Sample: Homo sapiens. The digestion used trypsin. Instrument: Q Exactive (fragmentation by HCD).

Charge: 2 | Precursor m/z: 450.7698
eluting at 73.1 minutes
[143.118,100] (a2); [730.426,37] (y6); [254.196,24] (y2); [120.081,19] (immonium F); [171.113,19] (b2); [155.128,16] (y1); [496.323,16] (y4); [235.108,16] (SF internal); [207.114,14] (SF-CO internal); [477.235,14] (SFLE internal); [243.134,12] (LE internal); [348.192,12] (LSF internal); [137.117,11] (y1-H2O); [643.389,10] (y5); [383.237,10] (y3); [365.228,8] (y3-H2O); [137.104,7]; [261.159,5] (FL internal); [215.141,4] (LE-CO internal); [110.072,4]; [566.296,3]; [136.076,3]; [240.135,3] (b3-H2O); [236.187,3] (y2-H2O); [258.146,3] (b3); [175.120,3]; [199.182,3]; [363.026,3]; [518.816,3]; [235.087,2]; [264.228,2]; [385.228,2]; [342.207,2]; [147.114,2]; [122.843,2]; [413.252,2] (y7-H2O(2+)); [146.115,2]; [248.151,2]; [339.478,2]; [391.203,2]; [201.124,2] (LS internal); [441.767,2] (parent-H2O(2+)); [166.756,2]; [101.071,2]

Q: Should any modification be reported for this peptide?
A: Yes, it bears a heavy SILAC label on K8.

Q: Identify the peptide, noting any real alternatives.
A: GLSFLEVK(+8.01) (confidence 0.99)

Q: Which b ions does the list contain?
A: b2 and b3.

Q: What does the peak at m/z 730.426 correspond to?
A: The identity of the m/z 730.426 peak is y6: the last 6 residues (SFLEVK), charge 1+.